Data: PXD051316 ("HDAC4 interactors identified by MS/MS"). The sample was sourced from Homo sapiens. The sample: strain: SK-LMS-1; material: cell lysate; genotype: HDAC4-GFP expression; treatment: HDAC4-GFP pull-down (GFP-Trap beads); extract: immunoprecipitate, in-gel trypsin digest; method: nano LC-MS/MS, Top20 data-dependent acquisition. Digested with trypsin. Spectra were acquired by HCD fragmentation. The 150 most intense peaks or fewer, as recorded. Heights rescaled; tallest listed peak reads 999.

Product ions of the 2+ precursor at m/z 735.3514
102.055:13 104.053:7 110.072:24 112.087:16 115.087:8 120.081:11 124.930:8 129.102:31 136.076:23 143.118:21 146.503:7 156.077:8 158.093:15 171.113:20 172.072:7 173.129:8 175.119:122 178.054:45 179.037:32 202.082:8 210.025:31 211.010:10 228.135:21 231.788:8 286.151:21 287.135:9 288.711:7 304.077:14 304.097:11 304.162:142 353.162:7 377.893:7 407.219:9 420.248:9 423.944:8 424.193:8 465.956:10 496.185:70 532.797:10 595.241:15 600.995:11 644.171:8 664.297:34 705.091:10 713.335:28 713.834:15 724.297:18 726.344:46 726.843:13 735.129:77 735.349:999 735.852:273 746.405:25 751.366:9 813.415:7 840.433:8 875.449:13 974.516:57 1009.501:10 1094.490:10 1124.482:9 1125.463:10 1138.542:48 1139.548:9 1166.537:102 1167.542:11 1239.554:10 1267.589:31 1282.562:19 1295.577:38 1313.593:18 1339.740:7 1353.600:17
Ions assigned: y1 +R 175.119, y2 +E 304.162, y6 746.405, y7 +E 875.449, y8 +V 974.516, b2 +VA 171.113, b3 +G 228.135, b5 +MD(na) 496.185, b7 +VE 724.297, b11 1166.537, b12 +E 1295.577, y1-NH3 158.093, y2-H2O 286.151, y2-NH3 287.135, y9-NH3 1094.490, y11-NH3 1282.562, y12-NH3 1353.600, a2 143.118, a11 1138.542, a12 1267.589, parent-H2O²⁺ 726.344, parent²⁺ 735.349, imm E 102.055, imm M 104.053, imm R-NH3 112.087, parent-H2O²⁺+i 726.843, parent²⁺+i 735.852, a11+i 1139.548, b11+i 1167.542
Putative peptide: VAGMDVELTVEER + a sodium ion in place of a proton (+21.982 Da) (site open)
Certainty: 90%
Protein's organism: Homo sapiens
Measured neutral mass: 1468.688 Da